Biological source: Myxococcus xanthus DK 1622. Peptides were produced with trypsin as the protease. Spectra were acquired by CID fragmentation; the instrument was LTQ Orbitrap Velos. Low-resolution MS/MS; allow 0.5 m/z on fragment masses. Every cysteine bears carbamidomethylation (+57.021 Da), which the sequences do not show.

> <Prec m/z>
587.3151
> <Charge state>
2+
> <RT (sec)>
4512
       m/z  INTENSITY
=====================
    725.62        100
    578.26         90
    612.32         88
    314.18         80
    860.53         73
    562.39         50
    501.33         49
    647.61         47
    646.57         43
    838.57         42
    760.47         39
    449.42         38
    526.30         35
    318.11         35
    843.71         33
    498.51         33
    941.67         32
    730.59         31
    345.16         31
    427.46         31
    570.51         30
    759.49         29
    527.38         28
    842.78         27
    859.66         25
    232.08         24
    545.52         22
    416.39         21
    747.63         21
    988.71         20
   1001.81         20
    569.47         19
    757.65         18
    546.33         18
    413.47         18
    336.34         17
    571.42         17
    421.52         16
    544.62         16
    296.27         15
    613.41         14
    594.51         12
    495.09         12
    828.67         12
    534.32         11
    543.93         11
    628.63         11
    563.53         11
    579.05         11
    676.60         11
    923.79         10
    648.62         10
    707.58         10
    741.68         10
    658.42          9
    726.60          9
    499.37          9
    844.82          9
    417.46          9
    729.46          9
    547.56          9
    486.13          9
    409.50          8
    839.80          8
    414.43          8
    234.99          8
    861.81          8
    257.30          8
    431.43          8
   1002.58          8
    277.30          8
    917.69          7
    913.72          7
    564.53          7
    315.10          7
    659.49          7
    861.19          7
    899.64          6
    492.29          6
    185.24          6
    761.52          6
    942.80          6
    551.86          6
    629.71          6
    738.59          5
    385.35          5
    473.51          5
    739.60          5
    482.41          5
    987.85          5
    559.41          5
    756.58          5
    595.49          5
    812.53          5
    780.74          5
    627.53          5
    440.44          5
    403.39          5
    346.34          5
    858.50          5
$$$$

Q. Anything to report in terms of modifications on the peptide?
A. No modification to report.

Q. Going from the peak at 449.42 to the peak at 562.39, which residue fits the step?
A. A residue mass of 113.08, that of leucine or isoleucine (L/I), matches the observed gap of 112.97.

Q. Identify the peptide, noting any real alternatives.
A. ATYLLNALGTH
Match confidence: 99%

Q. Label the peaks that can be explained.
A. y2+ (257.30), y3+ (314.18), y4+ (427.46), y5+ (498.51), y6+ (612.32), y7+ (725.62), y8+ (838.57), y9++ (501.33), y10++ (551.86), b3+ (336.34), b4+ (449.42), b5+ (562.39), b6+ (676.60), b7+ (747.63), b8+ (860.53), b9+ (917.69), y3-H2O+ (296.27), b3-H2O+ (318.11), b4-H2O+ (431.43), b6-H2O+ (658.42), b7-H2O+ (729.46), b9-H2O+ (899.64), prec-H2O++ (578.26), y5+ M+1 (499.37), b5+ M+1 (563.53), y6+ M+1 (613.41), y7+ M+1 (726.60)